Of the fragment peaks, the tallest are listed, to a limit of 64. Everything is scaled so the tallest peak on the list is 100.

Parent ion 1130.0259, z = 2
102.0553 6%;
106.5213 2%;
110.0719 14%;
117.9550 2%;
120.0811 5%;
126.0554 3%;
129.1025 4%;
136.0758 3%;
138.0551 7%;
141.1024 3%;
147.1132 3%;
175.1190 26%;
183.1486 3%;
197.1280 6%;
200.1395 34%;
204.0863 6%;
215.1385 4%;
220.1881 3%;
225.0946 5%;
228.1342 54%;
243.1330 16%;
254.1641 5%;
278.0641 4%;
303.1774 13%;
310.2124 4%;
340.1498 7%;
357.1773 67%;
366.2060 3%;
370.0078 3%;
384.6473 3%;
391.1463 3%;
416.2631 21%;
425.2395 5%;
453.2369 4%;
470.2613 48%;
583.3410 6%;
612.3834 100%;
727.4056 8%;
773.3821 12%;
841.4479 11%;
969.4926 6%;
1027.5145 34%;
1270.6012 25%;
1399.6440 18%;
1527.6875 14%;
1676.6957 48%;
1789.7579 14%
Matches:
  NIELIC(+45.99)QENEGENDPVLQR | confident
Mods: methylthio (MMTS) blocking on C6; Molecular formula: C92H151N27O35S2; Error: +2.9 ppm; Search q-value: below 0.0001; Source protein: Microtubule-associated protein RP/EB family member 1 (MAPRE1, Q5ZLC7); Position in protein: 213-231; Organism: Gallus gallus; Neutral mass: 2258.037 Da
Ion assignments: {"175.1190": "y_1", "303.1774": "y_2", "416.2631": "y_3", "612.3834": "y_5", "727.4056": "y_6", "841.4479": "y_7", "1027.5145": "y_9", "1270.6012": "y_11", "1399.6440": "y_12", "1527.6875": "y_13", "1676.6957": "y_14", "228.1342": "b_2", "357.1773": "b_3", "470.2613": "b_4", "583.3410": "b_5", "340.1498": "b_3-NH3", "453.2369": "b_4-NH3", "200.1395": "a_2", "197.1280": "int(PV)", "215.1385": "int(IE-CO)", "243.1330": "int(IE)", "278.0641": "int(C(+45.99)Q)", "310.2124": "int(PVL)", "391.1463": "int(IC(+45.99)Q)", "425.2395": "int(DPVL)", "102.0553": "immonium E"}

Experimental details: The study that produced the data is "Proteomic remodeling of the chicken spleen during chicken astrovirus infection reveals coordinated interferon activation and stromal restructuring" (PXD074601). The sample material stems from Gallus gallus. The sample: strain: specific-pathogen-free White Leghorn; material: spleen; time: 4 days post-infection. The proteins were cleaved with trypsin. Analysis was carried out on Q Exactive.